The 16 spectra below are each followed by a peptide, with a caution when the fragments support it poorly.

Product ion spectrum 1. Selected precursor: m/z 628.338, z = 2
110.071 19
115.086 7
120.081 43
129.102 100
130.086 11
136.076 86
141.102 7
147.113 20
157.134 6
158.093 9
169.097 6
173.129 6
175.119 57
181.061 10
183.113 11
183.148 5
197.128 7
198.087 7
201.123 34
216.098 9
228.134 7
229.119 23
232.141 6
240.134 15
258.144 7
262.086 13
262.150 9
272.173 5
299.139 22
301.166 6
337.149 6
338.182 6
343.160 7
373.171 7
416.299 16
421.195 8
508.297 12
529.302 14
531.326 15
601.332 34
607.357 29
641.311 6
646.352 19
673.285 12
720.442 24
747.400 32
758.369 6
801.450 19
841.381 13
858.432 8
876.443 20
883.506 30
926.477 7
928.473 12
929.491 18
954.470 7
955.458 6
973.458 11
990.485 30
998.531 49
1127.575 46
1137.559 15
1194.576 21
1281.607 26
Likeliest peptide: KEDYIVYLGR [confident]
Modifications: none; Monoisotopic mass: 1254.6608 Da; Share of listed intensity explained: 31%
Assignments: 136.076 -> Imm-Y, 175.119 -> y(1), 998.531 -> y(8), 1127.575 -> y(9), 883.506 -> y(7), 607.357 -> y(5), 720.442 -> y(6), 240.134 -> b(2)-H2O, 158.093 -> y(1)-NH3, 373.171 -> b(3), 258.144 -> b(2), 232.141 -> y(2)

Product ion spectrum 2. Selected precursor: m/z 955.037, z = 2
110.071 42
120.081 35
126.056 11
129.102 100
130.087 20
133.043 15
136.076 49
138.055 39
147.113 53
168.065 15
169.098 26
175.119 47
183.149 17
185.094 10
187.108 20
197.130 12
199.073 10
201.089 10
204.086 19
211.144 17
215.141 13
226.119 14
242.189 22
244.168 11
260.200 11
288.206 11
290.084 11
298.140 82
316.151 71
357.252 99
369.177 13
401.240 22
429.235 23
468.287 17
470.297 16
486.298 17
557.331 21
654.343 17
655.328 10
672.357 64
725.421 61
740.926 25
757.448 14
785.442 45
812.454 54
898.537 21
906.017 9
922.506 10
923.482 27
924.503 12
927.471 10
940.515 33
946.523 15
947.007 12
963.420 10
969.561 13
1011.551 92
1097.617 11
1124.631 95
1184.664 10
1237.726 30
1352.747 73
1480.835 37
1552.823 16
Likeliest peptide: VSEIKDILAQSPAAEPLK [confident]
Modifications: none; Monoisotopic mass: 1908.0568 Da; Share of listed intensity explained: 78%
Assignments: 129.102 -> y(1)-H2O, 357.252 -> y(3), 1124.631 -> y(11), 1011.551 -> y(10), 298.140 -> b(3)-H2O, 1352.747 -> b(13), 316.151 -> b(3), 672.357 -> b(6), 725.421 -> y(7), 812.454 -> y(8), 147.113 -> y(1), 785.442 -> b(7), 1480.835 -> y(14), 940.515 -> y(9), 1237.726 -> y(12), 923.482 -> y(9)-NH3, 169.098 -> b(2)-H2O, 740.926 -> y(14)(2+), 429.235 -> b(4), 401.240 -> a(4), 242.189 -> y(2)-H2O, 898.537 -> b(8), 557.331 -> b(5), 187.108 -> b(2), 130.087 -> y(1)-NH3, 486.298 -> y(4), 211.144 -> PL internal, 183.149 -> PL-CO internal, 468.287 -> y(4)-H2O, 654.343 -> b(6)-H2O, 1552.823 -> b(15), 470.297 -> IKDI internal, 946.523 -> p-NH3(2+), 757.448 -> a(7), 369.177 -> PAAE internal, 969.561 -> b(9), 260.200 -> y(2), 1097.617 -> b(10), 922.506 -> y(9)-H2O, 655.328 -> b(6)-NH3, 185.094 -> SP internal, 201.089 -> AE internal, 1184.664 -> b(11)

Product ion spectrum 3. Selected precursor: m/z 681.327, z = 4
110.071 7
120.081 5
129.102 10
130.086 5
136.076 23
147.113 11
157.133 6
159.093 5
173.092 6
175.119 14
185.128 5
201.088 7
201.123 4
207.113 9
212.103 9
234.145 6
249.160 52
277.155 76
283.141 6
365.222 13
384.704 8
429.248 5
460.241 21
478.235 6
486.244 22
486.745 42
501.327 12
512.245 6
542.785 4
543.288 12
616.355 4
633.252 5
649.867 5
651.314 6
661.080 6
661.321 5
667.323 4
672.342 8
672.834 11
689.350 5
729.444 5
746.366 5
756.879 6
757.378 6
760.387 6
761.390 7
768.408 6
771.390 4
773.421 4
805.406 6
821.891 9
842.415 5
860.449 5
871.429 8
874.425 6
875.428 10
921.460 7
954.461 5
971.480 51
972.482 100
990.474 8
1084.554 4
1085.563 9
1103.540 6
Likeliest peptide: SFTSQM(ox)LSSQPPPHGDLGAPQNPNAK [possible]
Assignments: 543.288 -> y(5), 147.113 -> y(1), 129.102 -> y(1)-H2O, 207.113 -> a(2), 384.704 -> y(7)(2+), 110.071 -> Imm-H, 805.406 -> y(16)(2+), 651.314 -> y(13)-NH3(2+), 757.378 -> y(15)(2+) isotope, 756.879 -> y(15)(2+), 768.408 -> y(7), 130.086 -> y(1)-NH3, 429.248 -> y(4), 120.081 -> Imm-F, 201.123 -> y(2)-NH3

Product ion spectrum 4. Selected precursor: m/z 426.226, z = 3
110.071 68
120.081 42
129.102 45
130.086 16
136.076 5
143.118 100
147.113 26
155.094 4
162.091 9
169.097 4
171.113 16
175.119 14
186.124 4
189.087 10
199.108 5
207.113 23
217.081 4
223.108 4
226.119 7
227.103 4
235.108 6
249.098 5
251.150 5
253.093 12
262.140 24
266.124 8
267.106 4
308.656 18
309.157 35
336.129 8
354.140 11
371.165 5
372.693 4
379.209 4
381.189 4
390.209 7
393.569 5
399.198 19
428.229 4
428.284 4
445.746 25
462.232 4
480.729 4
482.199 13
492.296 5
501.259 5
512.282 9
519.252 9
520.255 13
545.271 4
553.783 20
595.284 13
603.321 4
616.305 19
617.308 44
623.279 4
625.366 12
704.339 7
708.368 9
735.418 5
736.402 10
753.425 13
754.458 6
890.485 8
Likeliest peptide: AVSEHQLLHDK [confident]
Modifications: none; Monoisotopic mass: 1275.6571 Da; Share of listed intensity explained: 60%
Assignments: 143.118 -> a(2), 110.071 -> Imm-H, 129.102 -> y(1)-H2O, 147.113 -> y(1), 445.746 -> y(7)(2+), 262.140 -> y(2), 553.783 -> y(9)(2+), 399.198 -> y(3), 171.113 -> b(2), 130.086 -> y(1)-NH3, 753.425 -> y(6), 482.199 -> SEHQ internal, 253.093 -> HD internal, 625.366 -> y(5), 354.140 -> SEH internal, 189.087 -> SE-CO internal, 736.402 -> y(6)-NH3, 512.282 -> y(4), 266.124 -> HQ internal, 890.485 -> y(7), 336.129 -> SEH-H2O internal, 492.296 -> HQLL internal, 501.259 -> y(8)-H2O(2+), 249.098 -> EH-H2O internal, 735.418 -> y(6)-H2O, 251.150 -> LH internal, 603.321 -> y(10)(2+), 217.081 -> SE internal, 545.271 -> y(9)-NH3(2+), 379.209 -> HQL internal, 267.106 -> EH internal, 381.189 -> y(3)-H2O

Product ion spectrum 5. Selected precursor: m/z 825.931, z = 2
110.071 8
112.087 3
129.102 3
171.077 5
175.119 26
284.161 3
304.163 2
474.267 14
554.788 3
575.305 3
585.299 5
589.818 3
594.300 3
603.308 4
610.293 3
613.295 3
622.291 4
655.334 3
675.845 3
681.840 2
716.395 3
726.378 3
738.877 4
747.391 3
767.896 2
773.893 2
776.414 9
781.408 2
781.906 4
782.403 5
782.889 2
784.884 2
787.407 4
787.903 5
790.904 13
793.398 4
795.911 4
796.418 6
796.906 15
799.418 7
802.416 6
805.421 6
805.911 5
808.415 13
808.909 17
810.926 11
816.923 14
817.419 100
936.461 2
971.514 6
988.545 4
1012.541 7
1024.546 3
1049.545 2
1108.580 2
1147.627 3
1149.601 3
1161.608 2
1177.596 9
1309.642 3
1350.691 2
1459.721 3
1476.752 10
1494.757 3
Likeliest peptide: KITMLEM(ox)KELNER [probable]
Modifications: oxidation on M7; Monoisotopic mass: 1649.8481 Da; Share of listed intensity explained: 43%
Assignments: 817.419 -> p-NH3(2+), 175.119 -> y(1), 816.923 -> p-H2O(2+), 474.267 -> b(4), 1476.752 -> b(12), 1177.596 -> y(9), 738.877 -> b(12)(2+), 716.395 -> b(6), 112.087 -> Imm-R-NH3, 1459.721 -> b(12)-NH3, 304.163 -> y(2)

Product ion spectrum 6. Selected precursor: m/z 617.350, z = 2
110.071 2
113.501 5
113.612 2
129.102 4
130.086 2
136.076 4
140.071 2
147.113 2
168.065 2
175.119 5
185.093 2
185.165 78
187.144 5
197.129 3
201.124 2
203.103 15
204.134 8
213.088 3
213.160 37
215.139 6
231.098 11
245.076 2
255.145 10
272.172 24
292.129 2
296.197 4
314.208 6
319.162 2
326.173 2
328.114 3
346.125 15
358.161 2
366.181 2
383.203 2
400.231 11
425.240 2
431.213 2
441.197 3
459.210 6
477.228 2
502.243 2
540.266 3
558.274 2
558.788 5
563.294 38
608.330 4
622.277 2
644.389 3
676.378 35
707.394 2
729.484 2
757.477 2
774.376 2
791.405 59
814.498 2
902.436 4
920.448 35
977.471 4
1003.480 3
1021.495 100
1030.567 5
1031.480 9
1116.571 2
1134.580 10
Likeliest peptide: GRLVFALGTDGK [probable]
Modifications: none; Monoisotopic mass: 1232.6877 Da; Share of listed intensity explained: 14%
Assignments: 791.405 -> y(8)-NH3, 204.134 -> y(2), 1030.567 -> b(10), 129.102 -> y(1)-H2O, 644.389 -> b(6), 147.113 -> y(1), 319.162 -> y(3), 814.498 -> b(8), 477.228 -> y(5), 757.477 -> b(7), 130.086 -> y(1)-NH3

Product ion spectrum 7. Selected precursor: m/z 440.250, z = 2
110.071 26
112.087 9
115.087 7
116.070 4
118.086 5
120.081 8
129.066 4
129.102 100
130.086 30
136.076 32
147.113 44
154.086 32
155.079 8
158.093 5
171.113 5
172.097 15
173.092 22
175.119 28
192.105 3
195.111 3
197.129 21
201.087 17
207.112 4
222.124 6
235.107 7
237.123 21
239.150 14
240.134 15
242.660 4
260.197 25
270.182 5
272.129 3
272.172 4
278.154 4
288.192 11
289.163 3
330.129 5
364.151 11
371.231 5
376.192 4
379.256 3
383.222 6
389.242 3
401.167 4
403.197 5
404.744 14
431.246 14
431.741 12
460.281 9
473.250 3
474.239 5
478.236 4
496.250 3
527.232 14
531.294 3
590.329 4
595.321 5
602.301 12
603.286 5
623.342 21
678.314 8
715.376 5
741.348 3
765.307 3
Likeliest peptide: QKYAELK [confident]
Modifications: none; Monoisotopic mass: 878.4862 Da; Share of listed intensity explained: 49%
Assignments: 129.102 -> y(1)-H2O, 147.113 -> y(1), 136.076 -> Imm-Y, 130.086 -> y(1)-NH3, 260.197 -> y(2), 623.342 -> y(5), 240.134 -> b(2)-NH3, 239.150 -> b(2)-H2O, 431.246 -> p-H2O(2+), 431.741 -> p-NH3(2+), 602.301 -> b(5)-H2O, 364.151 -> YAE internal, 460.281 -> y(4), 403.197 -> b(3)-NH3, 371.231 -> y(3)-H2O, 474.239 -> b(4)-NH3, 715.376 -> b(6)-H2O, 603.286 -> b(5)-NH3, 389.242 -> y(3), 473.250 -> b(4)-H2O

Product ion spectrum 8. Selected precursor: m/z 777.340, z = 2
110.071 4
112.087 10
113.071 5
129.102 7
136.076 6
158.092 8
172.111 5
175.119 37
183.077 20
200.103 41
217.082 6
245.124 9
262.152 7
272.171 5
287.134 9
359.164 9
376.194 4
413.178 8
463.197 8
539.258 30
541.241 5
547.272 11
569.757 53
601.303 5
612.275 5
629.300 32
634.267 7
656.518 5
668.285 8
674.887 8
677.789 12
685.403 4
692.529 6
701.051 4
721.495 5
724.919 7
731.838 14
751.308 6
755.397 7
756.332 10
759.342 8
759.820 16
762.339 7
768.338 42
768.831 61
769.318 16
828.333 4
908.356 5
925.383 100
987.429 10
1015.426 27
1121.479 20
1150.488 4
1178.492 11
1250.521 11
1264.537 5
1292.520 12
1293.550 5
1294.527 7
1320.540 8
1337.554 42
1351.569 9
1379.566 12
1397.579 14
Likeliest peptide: AQSEGRPC(cam)EYNSR [confident]
Modifications: carbamidomethylation on C8; Monoisotopic mass: 1552.6689 Da; Share of listed intensity explained: 77%
Assignments: 925.383 -> y(7), 768.831 -> p-NH3(2+), 569.757 -> y(9)(2+), 1337.554 -> y(11)-NH3, 768.338 -> p-H2O(2+), 200.103 -> b(2), 175.119 -> y(1), 629.300 -> b(6), 539.258 -> y(4), 1015.426 -> b(9), 1121.479 -> y(9)-NH3, 183.077 -> b(2)-NH3, 1292.520 -> b(11), 1379.566 -> b(12), 677.789 -> y(11)(2+), 1250.521 -> y(10)-NH3, 1178.492 -> b(10), 112.087 -> Imm-R-NH3, 987.429 -> a(9), 287.134 -> b(3), 245.124 -> y(2)-NH3, 359.164 -> y(3)-NH3, 1351.569 -> a(12), 463.197 -> y(7)(2+), 158.092 -> y(1)-NH3, 262.152 -> y(2), 136.076 -> Imm-Y, 217.082 -> SE internal, 172.111 -> a(2), 908.356 -> y(7)-NH3, 601.303 -> a(6), 541.241 -> y(8)(2+), 1264.537 -> a(11), 612.275 -> b(6)-NH3, 376.194 -> y(3), 1150.488 -> a(10), 828.333 -> y(6)

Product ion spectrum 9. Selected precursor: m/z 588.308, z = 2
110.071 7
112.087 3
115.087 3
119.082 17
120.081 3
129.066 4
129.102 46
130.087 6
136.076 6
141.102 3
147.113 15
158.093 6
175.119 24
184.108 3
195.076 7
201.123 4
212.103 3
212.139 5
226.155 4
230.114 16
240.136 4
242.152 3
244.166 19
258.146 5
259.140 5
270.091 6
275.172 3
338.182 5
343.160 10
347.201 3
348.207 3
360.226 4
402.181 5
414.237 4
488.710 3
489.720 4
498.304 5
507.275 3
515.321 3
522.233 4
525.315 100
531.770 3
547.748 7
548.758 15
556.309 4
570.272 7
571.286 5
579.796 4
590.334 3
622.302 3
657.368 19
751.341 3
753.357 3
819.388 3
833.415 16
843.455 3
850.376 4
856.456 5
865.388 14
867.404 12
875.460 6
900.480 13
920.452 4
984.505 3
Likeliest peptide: M(ox)KGNVDISAPK [probable]
Modifications: oxidation on M1; Monoisotopic mass: 1174.6016 Da; Share of listed intensity explained: 22%
Assignments: 129.102 -> y(1)-H2O, 244.166 -> y(2), 147.113 -> y(1), 900.480 -> y(9), 130.087 -> y(1)-NH3, 212.139 -> b(2)-CH4SO, 226.155 -> y(2)-H2O, 556.309 -> p-CH4SO(2+), 579.796 -> p-NH3(2+), 843.455 -> y(8), 515.321 -> y(5)

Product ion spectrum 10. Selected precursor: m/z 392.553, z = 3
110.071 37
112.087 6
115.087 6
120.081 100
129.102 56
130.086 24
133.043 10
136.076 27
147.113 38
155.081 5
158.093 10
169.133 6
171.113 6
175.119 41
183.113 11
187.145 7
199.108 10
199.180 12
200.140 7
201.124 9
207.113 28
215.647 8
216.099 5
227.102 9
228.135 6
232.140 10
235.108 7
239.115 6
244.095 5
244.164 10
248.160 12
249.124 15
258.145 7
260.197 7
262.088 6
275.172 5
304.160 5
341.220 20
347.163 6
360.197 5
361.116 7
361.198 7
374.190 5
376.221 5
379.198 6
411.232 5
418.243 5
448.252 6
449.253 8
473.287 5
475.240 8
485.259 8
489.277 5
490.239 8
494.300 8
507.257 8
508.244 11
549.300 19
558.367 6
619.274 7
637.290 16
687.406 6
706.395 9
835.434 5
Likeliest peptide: LLNEAKMTQK [confident]
Modifications: none; Monoisotopic mass: 1174.6380 Da; Share of listed intensity explained: 26%
Assignments: 129.102 -> y(1)-H2O, 147.113 -> y(1), 130.086 -> y(1)-NH3, 341.220 -> b(3), 199.180 -> a(2), 706.395 -> y(6), 475.240 -> y(8)(2+), 507.257 -> y(4), 490.239 -> y(4)-NH3, 258.145 -> y(2)-NH3, 275.172 -> y(2), 376.221 -> y(3), 835.434 -> y(7)

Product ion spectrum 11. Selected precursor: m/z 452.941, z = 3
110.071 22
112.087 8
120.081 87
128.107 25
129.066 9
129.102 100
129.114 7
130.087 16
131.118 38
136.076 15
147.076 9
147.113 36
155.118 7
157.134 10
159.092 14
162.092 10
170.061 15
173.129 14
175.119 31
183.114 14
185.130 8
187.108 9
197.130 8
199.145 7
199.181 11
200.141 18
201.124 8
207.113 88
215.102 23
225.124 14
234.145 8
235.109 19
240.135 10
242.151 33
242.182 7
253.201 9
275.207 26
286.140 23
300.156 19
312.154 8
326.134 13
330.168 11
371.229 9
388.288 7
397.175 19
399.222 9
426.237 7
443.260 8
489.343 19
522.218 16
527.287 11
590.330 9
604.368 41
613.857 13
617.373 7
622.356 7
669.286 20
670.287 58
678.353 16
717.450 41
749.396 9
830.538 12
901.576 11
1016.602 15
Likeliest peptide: LQVDALIDTIKK [confident]
Modifications: none; Monoisotopic mass: 1355.8024 Da; Share of listed intensity explained: 38%
Assignments: 129.102 -> y(1)-H2O, 604.368 -> y(5), 717.450 -> y(6), 147.113 -> y(1), 242.151 -> b(2), 275.207 -> y(2), 286.140 -> VDA internal, 489.343 -> y(4), 300.156 -> DAL internal, 130.087 -> y(1)-NH3, 1016.602 -> y(9), 225.124 -> b(2)-NH3, 613.857 -> y(11)-NH3(2+), 830.538 -> y(7), 901.576 -> y(8), 330.168 -> IDT internal, 527.287 -> b(5), 312.154 -> IDT-H2O internal, 622.356 -> y(11)(2+), 388.288 -> y(3)

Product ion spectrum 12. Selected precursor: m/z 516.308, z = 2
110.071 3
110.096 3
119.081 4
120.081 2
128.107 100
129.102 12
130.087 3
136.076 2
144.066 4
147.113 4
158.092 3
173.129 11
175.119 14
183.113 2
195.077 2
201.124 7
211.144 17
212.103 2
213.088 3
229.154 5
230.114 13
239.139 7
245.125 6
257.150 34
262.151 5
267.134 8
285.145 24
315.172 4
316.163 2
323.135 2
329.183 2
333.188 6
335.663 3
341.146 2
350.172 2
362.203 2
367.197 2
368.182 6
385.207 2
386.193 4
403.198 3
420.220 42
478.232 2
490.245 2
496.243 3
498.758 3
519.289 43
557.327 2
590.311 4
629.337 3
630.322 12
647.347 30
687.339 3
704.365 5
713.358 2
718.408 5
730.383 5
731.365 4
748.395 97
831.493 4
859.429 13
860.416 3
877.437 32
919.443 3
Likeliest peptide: SLLKDISQK [probable]
Modifications: none; Monoisotopic mass: 1030.6023 Da; Share of listed intensity explained: 8%
Assignments: 129.102 -> y(1)-H2O, 173.129 -> a(2), 201.124 -> b(2), 718.408 -> y(6), 147.113 -> y(1), 831.493 -> y(7), 590.311 -> y(5), 130.087 -> y(1)-NH3, 183.113 -> b(2)-H2O, 362.203 -> y(3), 557.327 -> b(5)

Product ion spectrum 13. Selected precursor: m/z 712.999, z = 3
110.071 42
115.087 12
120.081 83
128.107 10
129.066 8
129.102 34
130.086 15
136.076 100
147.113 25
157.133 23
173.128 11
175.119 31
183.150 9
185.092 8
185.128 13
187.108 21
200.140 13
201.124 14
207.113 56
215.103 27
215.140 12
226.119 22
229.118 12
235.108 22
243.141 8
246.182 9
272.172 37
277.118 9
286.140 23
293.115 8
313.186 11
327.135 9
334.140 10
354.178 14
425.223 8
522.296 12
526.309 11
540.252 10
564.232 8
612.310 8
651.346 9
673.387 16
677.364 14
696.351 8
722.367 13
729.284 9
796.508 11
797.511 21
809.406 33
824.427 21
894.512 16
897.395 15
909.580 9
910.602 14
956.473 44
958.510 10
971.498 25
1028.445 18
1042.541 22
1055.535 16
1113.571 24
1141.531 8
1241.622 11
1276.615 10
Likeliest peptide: AYYEDSPQQVFSAEFEVK [confident]
Modifications: none; Monoisotopic mass: 2135.9688 Da; Share of listed intensity explained: 41%
Assignments: 136.076 -> Imm-Y, 120.081 -> Imm-F, 207.113 -> a(2), 956.473 -> y(8), 129.102 -> y(1)-H2O, 809.406 -> y(7), 147.113 -> y(1), 235.108 -> b(2), 1055.535 -> y(9), 130.086 -> y(1)-NH3, 354.178 -> PQQ internal, 722.367 -> y(6), 522.296 -> y(4), 246.182 -> y(2), 651.346 -> y(5), 729.284 -> b(6), 696.351 -> y(12)-NH3(2+)

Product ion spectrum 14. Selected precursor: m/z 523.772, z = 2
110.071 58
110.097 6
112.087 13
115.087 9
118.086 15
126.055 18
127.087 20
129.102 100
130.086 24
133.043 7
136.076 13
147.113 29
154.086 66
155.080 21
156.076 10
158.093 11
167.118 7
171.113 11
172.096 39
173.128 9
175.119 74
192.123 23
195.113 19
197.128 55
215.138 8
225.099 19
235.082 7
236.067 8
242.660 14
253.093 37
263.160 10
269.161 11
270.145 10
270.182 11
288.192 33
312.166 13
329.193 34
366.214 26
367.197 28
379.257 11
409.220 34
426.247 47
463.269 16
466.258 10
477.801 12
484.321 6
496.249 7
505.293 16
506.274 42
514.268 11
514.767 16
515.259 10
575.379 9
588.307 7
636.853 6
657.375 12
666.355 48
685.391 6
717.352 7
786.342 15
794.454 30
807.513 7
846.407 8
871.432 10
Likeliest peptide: DHKGLYTGR [confident]
Modifications: none; Monoisotopic mass: 1045.5305 Da; Share of listed intensity explained: 27%
Assignments: 175.119 -> y(1), 110.071 -> Imm-H, 666.355 -> y(6), 253.093 -> b(2), 794.454 -> y(7), 225.099 -> a(2), 514.767 -> p-H2O(2+), 112.087 -> Imm-R-NH3, 136.076 -> Imm-Y, 158.093 -> y(1)-NH3, 466.258 -> y(8)(2+), 515.259 -> p-NH3(2+), 235.082 -> b(2)-H2O, 496.249 -> y(4)

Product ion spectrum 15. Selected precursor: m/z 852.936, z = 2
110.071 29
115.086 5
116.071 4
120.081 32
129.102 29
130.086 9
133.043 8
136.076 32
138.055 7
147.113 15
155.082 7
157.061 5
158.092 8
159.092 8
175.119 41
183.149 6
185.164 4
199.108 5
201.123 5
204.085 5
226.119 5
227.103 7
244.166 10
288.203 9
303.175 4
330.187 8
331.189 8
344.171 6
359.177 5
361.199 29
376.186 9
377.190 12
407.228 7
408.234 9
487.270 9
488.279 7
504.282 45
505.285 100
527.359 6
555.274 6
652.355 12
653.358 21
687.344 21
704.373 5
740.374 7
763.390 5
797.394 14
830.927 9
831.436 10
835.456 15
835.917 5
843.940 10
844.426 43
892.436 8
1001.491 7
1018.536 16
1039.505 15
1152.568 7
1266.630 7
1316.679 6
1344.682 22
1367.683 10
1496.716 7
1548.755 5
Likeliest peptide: RVSQTDNSITLEWR [probable]
Modifications: none; Monoisotopic mass: 1703.8591 Da; Share of listed intensity explained: 27%
Assignments: 844.426 -> p-NH3(2+), 175.119 -> y(1), 361.199 -> y(2), 1344.682 -> b(12), 687.344 -> b(6), 1018.536 -> y(8), 843.940 -> p-H2O(2+), 158.092 -> y(1)-NH3, 159.092 -> Imm-W, 1001.491 -> b(9), 344.171 -> y(2)-NH3, 1316.679 -> a(12), 1548.755 -> y(13), 704.373 -> y(5)

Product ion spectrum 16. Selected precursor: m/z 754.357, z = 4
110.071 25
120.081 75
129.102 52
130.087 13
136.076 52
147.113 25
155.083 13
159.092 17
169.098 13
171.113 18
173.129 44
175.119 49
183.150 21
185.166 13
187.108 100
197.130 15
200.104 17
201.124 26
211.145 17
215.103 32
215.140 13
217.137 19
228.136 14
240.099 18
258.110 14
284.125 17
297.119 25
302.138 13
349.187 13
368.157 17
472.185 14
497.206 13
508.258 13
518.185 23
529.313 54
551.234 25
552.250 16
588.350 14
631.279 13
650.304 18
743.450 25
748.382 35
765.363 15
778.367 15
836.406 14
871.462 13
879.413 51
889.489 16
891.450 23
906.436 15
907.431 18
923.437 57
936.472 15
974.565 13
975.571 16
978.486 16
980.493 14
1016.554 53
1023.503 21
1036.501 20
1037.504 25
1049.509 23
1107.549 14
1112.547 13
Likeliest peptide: (pyro)-QQGAEAVQAQQLAEGASEQALSAQEGFER [probable]
Modifications: cyclisation to pyroglutamate on the N-terminus; Monoisotopic mass: 3013.4013 Da; Share of listed intensity explained: 24%
Assignments: 120.081 -> Imm-F, 923.437 -> y(8), 175.119 -> y(1), 1037.504 -> y(9) isotope, 297.119 -> b(3), 1036.501 -> y(9), 240.099 -> b(2), 368.157 -> b(4), 765.363 -> y(6), 1107.549 -> y(10), 836.406 -> y(7), 258.110 -> GAE internal, 497.206 -> b(5), 508.258 -> y(4)

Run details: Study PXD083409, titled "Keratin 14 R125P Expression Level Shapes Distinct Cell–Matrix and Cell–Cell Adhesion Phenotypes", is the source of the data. Source species: Homo sapiens. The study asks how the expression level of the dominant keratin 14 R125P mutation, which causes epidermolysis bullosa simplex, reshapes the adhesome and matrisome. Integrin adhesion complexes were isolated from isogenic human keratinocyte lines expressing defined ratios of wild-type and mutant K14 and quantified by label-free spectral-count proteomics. Cells grown 72 h, crosslinked with DTBP, lysed in RIPA, cell bodies washed off, adhesion complexes scraped, acetone-precipitated, in-gel trypsin digested; nanoLC-MS/MS (UltiMate 3000, Q Exactive HF, 60 min gradient), Mascot/Scaffold spectral counting. Sample details: material: integrin adhesion complexes from keratinocytes; time: 72 h culture; extract: DTBP-crosslinked integrin adhesion complex isolation, in-gel trypsin digestion. Digest: trypsin. Note that the instrument was Q Exactive HF.